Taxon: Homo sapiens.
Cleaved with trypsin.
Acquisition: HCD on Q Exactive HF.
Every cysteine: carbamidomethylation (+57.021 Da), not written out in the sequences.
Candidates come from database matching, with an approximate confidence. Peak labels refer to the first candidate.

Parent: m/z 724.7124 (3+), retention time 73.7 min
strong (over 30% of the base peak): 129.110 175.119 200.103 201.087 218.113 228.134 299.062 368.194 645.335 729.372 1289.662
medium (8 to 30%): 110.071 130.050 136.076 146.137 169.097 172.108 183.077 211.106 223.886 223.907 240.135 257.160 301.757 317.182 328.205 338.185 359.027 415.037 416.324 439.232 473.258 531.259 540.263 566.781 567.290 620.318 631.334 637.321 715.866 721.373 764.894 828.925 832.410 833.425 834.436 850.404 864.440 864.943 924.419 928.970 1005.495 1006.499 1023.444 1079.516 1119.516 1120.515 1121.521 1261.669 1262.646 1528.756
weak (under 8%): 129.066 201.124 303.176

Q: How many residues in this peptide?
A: 21 amino acid residues.

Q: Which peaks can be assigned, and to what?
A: 110.07 -> H immonium; 200.10 -> y2-H2O; 201.09 -> y2-NH3; 218.11 -> y2; 228.13 -> GLG internal; 240.14 -> PAA internal; 317.18 -> y3; 368.19 -> PAAQ internal; 439.23 -> PAAQA internal; 531.26 -> b10-H2O^2; 540.26 -> b10^2; 567.29 -> b6-NH3; 645.34 -> b12^2; 721.37 -> b7; 729.37 -> b14^2; 764.89 -> b15^2; 828.93 -> b16^2; 832.41 -> b8-H2O; 850.40 -> b8; 864.44 -> b17^2; 864.94 -> b17^2 M+1; 1079.52 -> b10; 1261.67 -> a12; 1289.66 -> b12

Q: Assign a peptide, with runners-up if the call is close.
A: RAEGLGHEQTPLPAAQAQVQA
Estimated probability: 99%

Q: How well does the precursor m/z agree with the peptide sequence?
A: The expected m/z is 724.7101, making the error +3.2 ppm.

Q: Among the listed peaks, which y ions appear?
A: y2 and y3.

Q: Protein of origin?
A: Microtubule-associated protein 6 (MAP6, Q96JE9), residues 250 to 270.